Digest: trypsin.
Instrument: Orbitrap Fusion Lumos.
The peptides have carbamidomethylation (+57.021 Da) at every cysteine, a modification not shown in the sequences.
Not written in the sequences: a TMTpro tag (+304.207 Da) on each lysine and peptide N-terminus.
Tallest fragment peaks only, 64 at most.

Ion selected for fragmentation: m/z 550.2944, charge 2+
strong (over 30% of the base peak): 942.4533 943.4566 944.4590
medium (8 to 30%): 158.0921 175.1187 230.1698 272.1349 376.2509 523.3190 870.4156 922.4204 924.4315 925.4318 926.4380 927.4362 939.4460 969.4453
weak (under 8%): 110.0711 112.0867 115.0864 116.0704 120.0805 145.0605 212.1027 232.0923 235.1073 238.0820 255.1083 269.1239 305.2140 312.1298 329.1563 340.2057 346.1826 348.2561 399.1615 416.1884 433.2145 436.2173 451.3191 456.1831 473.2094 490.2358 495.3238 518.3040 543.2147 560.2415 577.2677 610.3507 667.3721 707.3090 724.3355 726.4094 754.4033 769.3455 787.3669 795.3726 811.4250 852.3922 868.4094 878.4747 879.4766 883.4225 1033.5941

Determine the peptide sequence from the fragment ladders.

Given a precursor m/z of 550.2944 and a charge of 2+, the neutral mass equals 1098.574 Da.

y series (read from the C-terminus; start 19.018, water plus a proton):
y1 175.1187: +156.1009 = R
y3 346.1826: +171.0639 = possibly G + N (order not shown)
y4 433.2145: +87.0319 = S
y5 490.2358: +57.0213 = G
y6 577.2677: +87.0319 = S
y7 724.3355: +147.0678 = F
Beyond the last y ion, up to the whole peptide (MH+): 375.25 = A with the terminal +304.21

b series, read from the N-terminus, beginning at a proton (1.007):
b1 376.2509: +375.2436 = A with the terminal +304.21
b2 523.3190: +147.0681 = F
b3 610.3507: +87.0317 = S
b4 667.3721: +57.0214 = G
b5 754.4033: +87.0312 = S
b6 811.4250: +57.0217 = G
Interval from the last b ion to the full peptide (MH+ less H2O): 270.15 = possibly N + R (order not shown)

b 811.4250 plus y 175.1187 differs from the neutral mass plus two protons by 114.05 = N

Spectrum assigned to AFSGSGNR (calc. 1098.574 Da).

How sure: confident
Marked peaks: imm R-NH3 (112.0867); imm F (120.0805); y1-NH3 (158.0921); y1 (175.1187); internal SGS (232.0923); y2-NH3 (272.1349); tag ion (305.2140); y3-NH3 (329.1563); y3 (346.1826); a1 (348.2561); b1 (376.2509); y4-NH3 (416.1884); y4 (433.2145); y5-NH3 (473.2094); y5 (490.2358); a2 (495.3238); b2 (523.3190); y6-NH3 (560.2415); y6 (577.2677); b3 (610.3507); b4 (667.3721); y7-NH3 (707.3090); y7 (724.3355); a5 (726.4094); b5 (754.4033); b6 (811.4250)